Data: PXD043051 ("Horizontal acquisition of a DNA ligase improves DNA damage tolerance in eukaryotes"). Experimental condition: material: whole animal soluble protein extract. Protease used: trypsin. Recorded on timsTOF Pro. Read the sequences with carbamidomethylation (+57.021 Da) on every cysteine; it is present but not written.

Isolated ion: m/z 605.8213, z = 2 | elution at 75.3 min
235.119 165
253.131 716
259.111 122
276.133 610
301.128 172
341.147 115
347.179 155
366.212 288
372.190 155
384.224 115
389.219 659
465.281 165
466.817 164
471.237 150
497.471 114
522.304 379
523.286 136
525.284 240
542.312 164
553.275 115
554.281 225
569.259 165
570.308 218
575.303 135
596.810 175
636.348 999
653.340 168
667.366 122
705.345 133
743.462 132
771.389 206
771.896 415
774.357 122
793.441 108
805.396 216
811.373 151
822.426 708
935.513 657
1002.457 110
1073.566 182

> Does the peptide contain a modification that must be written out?
No reportable modification.

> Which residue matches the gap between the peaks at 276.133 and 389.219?
Delta = 113.086; match: leucine or isoleucine (L/I) (residue mass 113.084).

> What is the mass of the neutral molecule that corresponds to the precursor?
1209.628 Da, the result of (m/z minus 1.00728) times 2.

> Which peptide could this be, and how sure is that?
FQLWNGVLPH
How sure: 0.99

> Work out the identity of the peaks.
y2-H2O (235.119), y2 (253.131), b2-NH3 (259.111), b2 (276.133), int. WN (301.128), y3 (366.212), b3-NH3 (372.190), int. NGVL (384.224), b3 (389.219), y4 (465.281), int. LWNG (471.237), y5 (522.304), b4 (575.303), precursor-H2O++ (596.810), y6 (636.348), y7-NH3 (805.396), y7 (822.426), y8 (935.513)

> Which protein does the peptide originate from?
Large ribosomal subunit protein eL6 (EDS130_LOCUS16044, A0A814IG62, Adineta ricciae), residues 309 to 318; it is shared, with other genes numbering 11.